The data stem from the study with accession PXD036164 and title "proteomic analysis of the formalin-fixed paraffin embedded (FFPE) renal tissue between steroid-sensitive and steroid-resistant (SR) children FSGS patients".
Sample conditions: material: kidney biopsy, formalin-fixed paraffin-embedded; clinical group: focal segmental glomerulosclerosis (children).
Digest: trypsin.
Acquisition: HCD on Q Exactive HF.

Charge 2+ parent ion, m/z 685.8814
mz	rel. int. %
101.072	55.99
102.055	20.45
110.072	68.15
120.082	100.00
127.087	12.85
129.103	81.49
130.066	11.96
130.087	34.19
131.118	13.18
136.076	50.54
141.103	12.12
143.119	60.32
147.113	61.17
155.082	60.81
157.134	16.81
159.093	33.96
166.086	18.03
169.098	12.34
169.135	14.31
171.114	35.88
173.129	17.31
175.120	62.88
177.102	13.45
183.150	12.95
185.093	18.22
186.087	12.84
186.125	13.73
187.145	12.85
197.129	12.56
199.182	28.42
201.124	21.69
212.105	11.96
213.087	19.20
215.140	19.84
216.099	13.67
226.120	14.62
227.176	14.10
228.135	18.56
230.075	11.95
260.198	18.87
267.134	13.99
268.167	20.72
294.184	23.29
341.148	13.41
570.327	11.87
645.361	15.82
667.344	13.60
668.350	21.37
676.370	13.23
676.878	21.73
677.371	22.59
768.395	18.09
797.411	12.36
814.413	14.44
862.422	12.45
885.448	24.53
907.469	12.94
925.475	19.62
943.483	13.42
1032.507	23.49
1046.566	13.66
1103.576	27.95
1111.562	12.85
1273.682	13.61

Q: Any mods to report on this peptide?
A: No, there is none to report.

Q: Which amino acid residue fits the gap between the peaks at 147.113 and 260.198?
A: Observed difference: 113.085. Matching residue: leucine or isoleucine (L/I). Residue mass: 113.084.

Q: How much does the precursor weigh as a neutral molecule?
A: It is 1369.748 Da, since (m/z − 1.00728) × 2 gives that value.

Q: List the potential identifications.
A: PGLGGSSGLAGAWLK
Conf.: near certain, 99%

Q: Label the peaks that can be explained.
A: 127.087: a2 | 129.103: y1-H2O | 130.087: y1-NH3 | 147.113: y1 | 155.082: b2 | 159.093: imm W | 228.135: int. GLG | 260.198: y2 | 268.167: b3 | 676.878: parent-H2O++ | 677.371: parent-NH3++ | 797.411: b10 | 907.469: b12-H2O | 925.475: b12 | 1046.566: y11 | 1103.576: y12 | 1111.562: b13 | 1273.682: y14

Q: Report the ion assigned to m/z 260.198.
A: m/z 260.198: y2, the last 2 residues (LK), charge 1+.

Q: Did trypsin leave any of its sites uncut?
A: No site was missed.

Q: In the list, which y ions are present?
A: y1, y2, y11, y12 and y14.

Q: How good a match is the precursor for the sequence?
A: The computed m/z is 685.8750; the error is therefore +9.4 ppm.